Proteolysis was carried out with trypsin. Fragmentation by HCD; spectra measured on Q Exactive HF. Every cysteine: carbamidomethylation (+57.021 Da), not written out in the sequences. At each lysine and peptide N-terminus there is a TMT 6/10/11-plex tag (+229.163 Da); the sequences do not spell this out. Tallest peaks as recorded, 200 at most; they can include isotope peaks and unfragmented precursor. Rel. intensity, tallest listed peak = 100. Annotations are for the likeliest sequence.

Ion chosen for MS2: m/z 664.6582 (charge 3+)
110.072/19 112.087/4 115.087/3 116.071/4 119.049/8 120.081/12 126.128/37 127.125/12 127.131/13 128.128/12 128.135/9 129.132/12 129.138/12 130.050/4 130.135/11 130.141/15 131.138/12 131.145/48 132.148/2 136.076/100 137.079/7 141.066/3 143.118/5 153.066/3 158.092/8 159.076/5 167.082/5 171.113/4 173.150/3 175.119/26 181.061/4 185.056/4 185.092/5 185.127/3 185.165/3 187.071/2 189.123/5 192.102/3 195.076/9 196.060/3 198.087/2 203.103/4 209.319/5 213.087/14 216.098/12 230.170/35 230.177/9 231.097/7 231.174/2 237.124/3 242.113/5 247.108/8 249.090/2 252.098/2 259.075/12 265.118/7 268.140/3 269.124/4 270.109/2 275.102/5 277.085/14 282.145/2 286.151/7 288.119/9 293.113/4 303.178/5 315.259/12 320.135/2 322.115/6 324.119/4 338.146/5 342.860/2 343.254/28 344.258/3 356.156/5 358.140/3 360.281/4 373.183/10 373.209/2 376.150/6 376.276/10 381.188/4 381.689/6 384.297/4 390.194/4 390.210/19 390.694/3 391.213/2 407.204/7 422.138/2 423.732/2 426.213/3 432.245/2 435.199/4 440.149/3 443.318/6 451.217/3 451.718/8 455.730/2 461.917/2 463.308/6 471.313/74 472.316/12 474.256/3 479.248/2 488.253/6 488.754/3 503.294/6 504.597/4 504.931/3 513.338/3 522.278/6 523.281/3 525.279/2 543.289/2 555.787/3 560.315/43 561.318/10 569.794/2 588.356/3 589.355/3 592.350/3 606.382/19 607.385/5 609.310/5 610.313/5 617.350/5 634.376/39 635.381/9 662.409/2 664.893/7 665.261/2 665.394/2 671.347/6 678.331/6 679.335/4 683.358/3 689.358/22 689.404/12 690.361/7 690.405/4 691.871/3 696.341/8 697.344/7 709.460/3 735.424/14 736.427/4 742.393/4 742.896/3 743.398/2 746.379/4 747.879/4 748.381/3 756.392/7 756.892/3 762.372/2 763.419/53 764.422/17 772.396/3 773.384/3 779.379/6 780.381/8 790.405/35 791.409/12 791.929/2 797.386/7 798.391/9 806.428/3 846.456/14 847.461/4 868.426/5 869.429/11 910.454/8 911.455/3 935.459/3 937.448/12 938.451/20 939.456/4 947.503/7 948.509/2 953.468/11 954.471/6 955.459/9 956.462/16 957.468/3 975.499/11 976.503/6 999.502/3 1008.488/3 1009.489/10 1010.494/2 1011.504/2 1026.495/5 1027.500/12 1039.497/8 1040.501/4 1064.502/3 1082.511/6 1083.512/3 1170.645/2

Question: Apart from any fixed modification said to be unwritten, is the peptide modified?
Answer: Yes. Mods: oxidation on M5.

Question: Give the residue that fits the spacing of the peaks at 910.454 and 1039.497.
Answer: Difference 129.043, in line with glutamate (E) (residue mass 129.043).

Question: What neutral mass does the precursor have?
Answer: It comes to 1990.953 Da, via (m/z − 1.00728) × 3.

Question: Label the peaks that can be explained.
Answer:
| m/z | ion |
|---|---|
| 175.119 | y1 +R |
| 303.178 | y2 +Q |
| 390.210 | y3 +S |
| 503.294 | y4 +I |
| 560.315 | y5 +G |
| 689.358 | y6 +E |
| 790.405 | y7 +T |
| 953.468 | y8 +Y |
| 1082.511 | y9 +E |
| 343.254 | b1 +I |
| 471.313 | b2 +Q |
| 634.376 | b3 +Y |
| 763.419 | b4 +E |
| 910.454 | b5 +M(+15.99) |
| 1039.497 | b6 +E |
| 158.092 | y1-NH3 |
| 286.151 | y2-NH3 |
| 373.183 | y3-NH3 |
| 543.289 | y5-NH3 |
| 671.347 | y6-H2O |
| 772.396 | y7-H2O |
| 773.384 | y7-NH3 |
| 935.459 | y8-H2O |
| 1064.502 | y9-H2O |
| 617.350 | b3-NH3 |
| 846.456 | b5-CH4SO |
| 975.499 | b6-CH4SO |
| 315.259 | a1 |
| 443.318 | a2 |
| 606.382 | a3 |
| 735.424 | a4 |
| 1011.504 | a6 |
| 143.118 | int GI-CO |
| 159.076 | int EG-CO |
| 171.113 | int GI |
| 187.071 | int EG |
| 198.087 | int SQ-H2O |
| 203.103 | int TE-CO |
| 213.087 | int TE-H2O |
| 216.098 | int SQ |
| 231.097 | int TE |
| 237.124 | int YT-CO |
| 247.108 | int YT-H2O |
| 249.090 | int EM(+15.99)-CO |
| 259.075 | int EM(+15.99)-H2O |
| 265.118 | int YT |
| 270.109 | int TEG-H2O |
| 275.102 | int YE-H2O |
| 277.085 | int EM(+15.99) |
| 288.119 | int TEG |
| 293.113 | int YE |
| 422.138 | int YEM(+15.99)-H2O |
| 440.149 | int YEM(+15.99) |
| 112.087 | R-NH3 immonium |
| 136.076 | Y immonium |
| 230.170 | cleaved tag |
| 126.128 | reporter ion |
| 127.125 | reporter ion |
| 127.131 | reporter ion |
| 128.128 | reporter ion |
| 128.135 | reporter ion |
| 129.132 | reporter ion |
| 129.138 | reporter ion |
| 130.135 | reporter ion |
| 130.141 | reporter ion |
| 131.138 | reporter ion |
| 131.145 | reporter ion |
| 132.148 | reporter ion isotope |
| 137.079 | Y immonium isotope |
| 231.174 | cleaved tag isotope |
| 344.258 | b1 isotope |
| 391.213 | y3 isotope |
| 472.316 | b2 isotope |
| 561.318 | y5 isotope |
| 607.385 | a3 isotope |
| 635.381 | b3 isotope |
| 690.361 | y6 isotope |
| 736.427 | a4 isotope |
| 764.422 | b4 isotope |
| 791.409 | y7 isotope |
| 847.461 | b5-CH4SO isotope |
| 911.455 | b5 isotope |
| 954.471 | y8 isotope |
| 976.503 | b6-CH4SO isotope |
| 1040.501 | b6 isotope |
| 1083.512 | y9 isotope |

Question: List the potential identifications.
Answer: IQYEM(+15.99)EYTEGISQR
Confidence in the match: 99%
Further peaks fit a co-eluting peptide: YESSTASALVA (2+, m/z 664.35): y2 189.123, b2 522.278, b3 609.310, b4 696.341, b5 797.386, y9 806.428, b6 868.426, b7 955.459, b8 1026.495